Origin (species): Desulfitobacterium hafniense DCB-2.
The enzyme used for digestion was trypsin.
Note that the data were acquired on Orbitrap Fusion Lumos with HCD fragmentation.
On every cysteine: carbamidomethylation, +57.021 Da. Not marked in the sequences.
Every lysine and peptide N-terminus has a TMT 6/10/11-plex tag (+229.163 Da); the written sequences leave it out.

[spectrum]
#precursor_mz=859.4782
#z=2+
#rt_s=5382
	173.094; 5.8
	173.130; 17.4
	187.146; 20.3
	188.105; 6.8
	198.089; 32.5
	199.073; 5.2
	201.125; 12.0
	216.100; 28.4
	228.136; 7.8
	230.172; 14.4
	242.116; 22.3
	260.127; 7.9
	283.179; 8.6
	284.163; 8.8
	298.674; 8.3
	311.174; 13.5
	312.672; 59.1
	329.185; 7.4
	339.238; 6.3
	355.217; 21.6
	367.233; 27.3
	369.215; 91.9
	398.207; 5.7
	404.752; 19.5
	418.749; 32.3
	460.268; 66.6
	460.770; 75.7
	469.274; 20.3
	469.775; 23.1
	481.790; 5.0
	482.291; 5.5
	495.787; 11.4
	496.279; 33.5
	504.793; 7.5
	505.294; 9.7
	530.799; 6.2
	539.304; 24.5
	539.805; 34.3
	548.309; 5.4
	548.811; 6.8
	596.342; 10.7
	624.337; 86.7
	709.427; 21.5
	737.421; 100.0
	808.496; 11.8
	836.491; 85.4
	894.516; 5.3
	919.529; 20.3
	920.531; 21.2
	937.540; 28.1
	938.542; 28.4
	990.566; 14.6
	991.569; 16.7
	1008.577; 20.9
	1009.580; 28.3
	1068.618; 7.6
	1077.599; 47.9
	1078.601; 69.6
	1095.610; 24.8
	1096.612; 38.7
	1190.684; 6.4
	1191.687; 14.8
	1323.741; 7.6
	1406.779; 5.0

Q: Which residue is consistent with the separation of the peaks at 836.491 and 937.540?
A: The observed gap, 101.049, agrees with the residue mass of threonine (T), 101.048.

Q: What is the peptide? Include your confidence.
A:
1) HEQLVTASINTIY, almost certain, 99%

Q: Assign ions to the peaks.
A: 367.233 b1 | 496.279 b2 | 624.337 b3 | 737.421 b4 | 836.491 b5 | 937.540 b6 | 469.274 b6²⁺ | 1008.577 b7 | 504.793 b7²⁺ | 1095.610 b8 | 548.309 b8²⁺ | 919.529 b6-H2O | 460.268 b6-H2O²⁺ | 990.566 b7-H2O | 495.787 b7-H2O²⁺ | 1077.599 b8-H2O | 539.304 b8-H2O²⁺ | 1190.684 b9-H2O | 339.238 a1 | 596.342 a3 | 709.427 a4 | 808.496 a5 | 173.094 int(TA) | 173.130 int(VT-CO) | 188.105 int(NT-CO) | 198.089 int(NT-H2O) | 201.125 int(VT) | 216.100 int(NT) | 228.136 int(IN) | 242.116 int(TAS-H2O) | 260.127 int(TAS) | 311.174 int(INT-H2O) | 329.185 int(INT) | 230.172 whole tag | 460.770 b6-H2O²⁺+i | 469.775 b6²⁺+i | 548.811 b8²⁺+i | 920.531 b6-H2O+i | 938.542 b6+i | 991.569 b7-H2O+i

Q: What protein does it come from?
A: Ferritin (Dhaf_2260, B8FST0), residues 93 to 105.

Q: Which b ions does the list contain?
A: b1, b2, b3, b4, b5, b6, b7 and b8.

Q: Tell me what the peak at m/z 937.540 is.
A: m/z: 937.540 | Ion: b6 | Description: the first 6 residues (HEQLVT), charge 1+

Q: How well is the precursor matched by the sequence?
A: Against the calculated m/z of 859.4697, the error is +9.8 ppm.